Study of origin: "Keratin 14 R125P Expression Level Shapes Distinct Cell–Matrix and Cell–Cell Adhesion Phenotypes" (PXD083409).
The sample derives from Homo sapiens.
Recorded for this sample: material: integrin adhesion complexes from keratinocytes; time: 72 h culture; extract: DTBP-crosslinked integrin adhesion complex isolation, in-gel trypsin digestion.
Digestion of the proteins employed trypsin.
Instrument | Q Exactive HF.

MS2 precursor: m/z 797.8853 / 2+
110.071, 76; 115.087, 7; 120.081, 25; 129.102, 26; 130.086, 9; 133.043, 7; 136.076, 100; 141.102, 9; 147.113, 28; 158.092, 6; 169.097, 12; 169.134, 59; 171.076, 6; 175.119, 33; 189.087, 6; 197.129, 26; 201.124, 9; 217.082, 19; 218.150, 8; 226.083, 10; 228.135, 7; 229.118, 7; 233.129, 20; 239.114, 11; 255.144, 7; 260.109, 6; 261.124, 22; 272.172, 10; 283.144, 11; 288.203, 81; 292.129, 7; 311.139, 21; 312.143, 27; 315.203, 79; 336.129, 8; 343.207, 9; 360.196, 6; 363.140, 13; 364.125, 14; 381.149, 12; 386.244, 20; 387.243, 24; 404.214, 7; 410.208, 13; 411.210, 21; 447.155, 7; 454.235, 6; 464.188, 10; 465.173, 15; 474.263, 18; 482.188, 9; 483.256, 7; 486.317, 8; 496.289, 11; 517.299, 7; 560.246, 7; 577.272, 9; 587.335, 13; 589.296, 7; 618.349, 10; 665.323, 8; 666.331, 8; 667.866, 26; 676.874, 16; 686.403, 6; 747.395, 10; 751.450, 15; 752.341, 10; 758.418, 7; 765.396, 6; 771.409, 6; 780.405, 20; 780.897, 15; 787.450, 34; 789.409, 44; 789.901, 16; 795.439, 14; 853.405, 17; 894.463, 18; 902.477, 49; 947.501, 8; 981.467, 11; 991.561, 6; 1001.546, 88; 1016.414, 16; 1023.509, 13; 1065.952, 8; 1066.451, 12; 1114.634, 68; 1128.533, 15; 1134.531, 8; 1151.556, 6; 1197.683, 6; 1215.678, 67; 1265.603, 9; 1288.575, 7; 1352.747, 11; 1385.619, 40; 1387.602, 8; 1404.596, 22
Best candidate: TDLNQEFETLQEK (highly likely, 90%)
Modified residues: none | Molecular formula: C68H107N17O27 | Theoretical neutral mass: 1593.7522 Da | Precursor error: +2.4 ppm | Backbone bonds with an ion: 10 of 12 | Source protein: Laminin subunit alpha-3 (LAMA3, Q16787) | Position in protein: 1896-1908 | Neutral mass: 1593.756 Da | Termini: one end was not made by the enzyme
What each peak is:
147.113 y1
129.102 y1-H2O
120.081 Imm-F
217.082 b2
894.463 y7
1023.509 y8
747.395 y6
618.349 y5
1265.603 y10
130.086 y1-NH3
1134.531 y9-NH3
517.299 y4
404.214 y3
189.087 a2
1151.556 y9